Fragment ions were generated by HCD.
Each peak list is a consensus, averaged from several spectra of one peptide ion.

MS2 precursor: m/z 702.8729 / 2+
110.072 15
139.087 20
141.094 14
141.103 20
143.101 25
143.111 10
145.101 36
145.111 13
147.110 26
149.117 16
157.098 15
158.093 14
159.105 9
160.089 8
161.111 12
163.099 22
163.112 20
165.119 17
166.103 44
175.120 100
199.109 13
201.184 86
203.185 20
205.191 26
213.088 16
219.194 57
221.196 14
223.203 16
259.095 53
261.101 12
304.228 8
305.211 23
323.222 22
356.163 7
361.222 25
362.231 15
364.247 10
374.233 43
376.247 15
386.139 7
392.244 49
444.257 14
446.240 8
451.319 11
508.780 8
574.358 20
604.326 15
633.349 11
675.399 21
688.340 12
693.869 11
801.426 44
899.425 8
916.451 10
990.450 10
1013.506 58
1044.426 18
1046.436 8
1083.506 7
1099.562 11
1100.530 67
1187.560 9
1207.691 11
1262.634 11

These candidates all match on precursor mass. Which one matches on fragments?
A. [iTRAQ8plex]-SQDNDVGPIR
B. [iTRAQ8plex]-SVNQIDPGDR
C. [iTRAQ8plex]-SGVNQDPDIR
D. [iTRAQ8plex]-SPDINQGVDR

The answer is D, [iTRAQ8plex]-SPDINQGVDR.

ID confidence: secure
Ions assigned:
- y1-NH3, 158.093
- y1, 175.120
- tag ion, 305.211
- a1, 364.247
- b1, 392.244
- y4, 446.240
- b3, 604.326
- y6, 688.340
- prec-H2O++, 693.869
- y7, 801.426
- y8-NH3, 899.425
- y8, 916.451
- y9, 1013.506